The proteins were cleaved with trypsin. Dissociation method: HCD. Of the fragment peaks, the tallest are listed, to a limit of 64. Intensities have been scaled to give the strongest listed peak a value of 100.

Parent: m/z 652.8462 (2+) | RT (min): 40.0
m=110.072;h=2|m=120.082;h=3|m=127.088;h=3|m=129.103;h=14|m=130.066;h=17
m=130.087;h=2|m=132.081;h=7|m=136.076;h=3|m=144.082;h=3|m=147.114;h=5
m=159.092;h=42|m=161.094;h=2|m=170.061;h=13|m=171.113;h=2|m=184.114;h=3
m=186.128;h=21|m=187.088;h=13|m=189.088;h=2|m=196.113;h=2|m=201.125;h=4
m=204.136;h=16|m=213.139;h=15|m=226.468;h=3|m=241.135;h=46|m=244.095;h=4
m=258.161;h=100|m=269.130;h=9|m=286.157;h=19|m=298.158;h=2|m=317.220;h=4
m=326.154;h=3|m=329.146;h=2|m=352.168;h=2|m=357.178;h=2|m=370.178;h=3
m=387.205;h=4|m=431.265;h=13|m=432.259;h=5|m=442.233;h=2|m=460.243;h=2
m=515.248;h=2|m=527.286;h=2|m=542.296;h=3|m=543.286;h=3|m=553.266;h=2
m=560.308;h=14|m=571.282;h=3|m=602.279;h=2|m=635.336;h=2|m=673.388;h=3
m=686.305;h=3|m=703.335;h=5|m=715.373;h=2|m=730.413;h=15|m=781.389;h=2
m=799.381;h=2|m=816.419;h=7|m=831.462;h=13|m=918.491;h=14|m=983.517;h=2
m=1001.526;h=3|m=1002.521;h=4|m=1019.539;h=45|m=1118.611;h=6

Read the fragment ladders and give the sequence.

Neutral precursor mass: 1303.678 Da, from m/z 652.8462 at charge 2+.

y series read C-terminus first; origin at water plus a proton (19.018):
y1 147.114: +128.096 = K
y2 204.136: +57.022 = G
y3 317.220: +113.084 = L/I
y4 431.265: +114.045 = N
y5 560.308: +129.043 = E
y6 673.388: +113.080 = L/I
y7 730.413: +57.025 = G
y8 831.462: +101.049 = T
y9 918.491: +87.029 = S
y10 1019.539: +101.048 = T
y11 1118.611: +99.072 = V
MH+ minus the last y ion: 186.07 = W

Take a proton (1.007) as the start and read the b series from the N-terminus:
b2 286.157: +285.150 = a gap that fits E + R, or V + W (order open)
b3 387.205: +101.048 = T

The matched peptide reads WVTSTGIENIGK and has a calculated mass of 1303.677 Da. The mass differences alone cannot distinguish L from I.

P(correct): 0.99
Peak labels: y(1) (147.114), y(2) (204.136), y(3) (317.220), y(4) (431.265), y(5) (560.308), y(6) (673.388), y(7) (730.413), y(8) (831.462), y(9) (918.491), y(10) (1019.539), y(11) (1118.611), b(2) (286.157), b(3) (387.205), y(1)-H2O (129.103), y(1)-NH3 (130.087), y(5)-H2O (542.296), y(5)-NH3 (543.286), y(10)-H2O (1001.526), y(10)-NH3 (1002.521), a(2) (258.161), int(TS-CO) (161.094), int(GI) (171.113), int(TS) (189.088), int(VT) (201.125), int(EN) (244.095), int(IEN) (357.178), immonium W (159.092)